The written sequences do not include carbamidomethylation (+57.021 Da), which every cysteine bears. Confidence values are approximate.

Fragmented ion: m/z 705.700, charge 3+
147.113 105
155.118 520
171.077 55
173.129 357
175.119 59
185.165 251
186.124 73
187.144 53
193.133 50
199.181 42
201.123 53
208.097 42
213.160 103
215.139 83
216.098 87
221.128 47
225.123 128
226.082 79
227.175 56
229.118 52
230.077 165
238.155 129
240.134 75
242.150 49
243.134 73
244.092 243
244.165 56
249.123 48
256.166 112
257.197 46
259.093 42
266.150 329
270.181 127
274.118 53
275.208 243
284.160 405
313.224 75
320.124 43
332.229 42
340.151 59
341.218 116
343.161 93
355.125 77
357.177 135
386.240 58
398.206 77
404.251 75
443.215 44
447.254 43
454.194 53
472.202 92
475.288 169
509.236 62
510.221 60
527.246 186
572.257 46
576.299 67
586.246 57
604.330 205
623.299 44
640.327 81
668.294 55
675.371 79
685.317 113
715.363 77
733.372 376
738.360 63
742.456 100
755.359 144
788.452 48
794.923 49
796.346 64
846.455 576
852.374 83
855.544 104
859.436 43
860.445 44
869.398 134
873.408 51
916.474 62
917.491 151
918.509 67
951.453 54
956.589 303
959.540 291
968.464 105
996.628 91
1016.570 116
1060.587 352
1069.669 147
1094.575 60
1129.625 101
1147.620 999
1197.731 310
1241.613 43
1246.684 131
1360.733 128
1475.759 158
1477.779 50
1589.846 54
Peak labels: 147.11 -> y1; 187.14 -> internal TL-CO; 199.18 -> internal LL-CO; 201.12 -> internal LD-CO; 215.14 -> internal TL; 216.10 -> internal NE-CO; 225.12 -> internal EL-H2O; 226.08 -> internal NE-H2O; 227.18 -> internal LL; 229.12 -> internal LD; 230.08 -> internal DN; 243.13 -> internal EL; 244.09 -> internal NE; 256.17 -> a2; 257.20 -> y2-H2O; 259.09 -> internal EE; 266.15 -> b2-H2O; 275.21 -> y2; 284.16 -> b2; 343.16 -> internal LDN; 357.18 -> internal NEL; 386.24 -> y3-H2O; 398.21 -> b3; 404.25 -> y3; 443.22 -> internal LEEA; 472.20 -> internal NELD; 475.29 -> y4; 509.24 -> b4-H2O; 510.22 -> b4-NH3; 527.25 -> b4; 604.33 -> y5; 623.30 -> b5-NH3; 640.33 -> b5; 715.36 -> y6-H2O; 733.37 -> y6; 755.36 -> b6; 794.92 -> y14++; 846.46 -> y7; 852.37 -> b7-NH3; 869.40 -> b7; 916.47 -> y16++; 959.54 -> y8; 968.46 -> b8; 1060.59 -> y9; 1147.62 -> y10; 1246.68 -> y11; 1360.73 -> y12; 1475.76 -> y13
Match: [+42.0106]-LQNELDNVSTLLEEAEKK
Estimated confidence: low, 60%
Lower-ranked matches: none in contention
Precursor neutral mass: 2114.078 Da

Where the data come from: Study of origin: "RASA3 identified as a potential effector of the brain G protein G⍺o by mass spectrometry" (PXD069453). Taxon: Mus musculus. The sample: material: whole brain lysate immunoprecipitate; treatment: anti-Gαo IP, GDP; dose: 100 µM nucleotide; extract: gel plug in-gel tryptic digest. The peptides result from digestion with trypsin. The instrument was Q Exactive Plus, and the fragmentation method was HCD.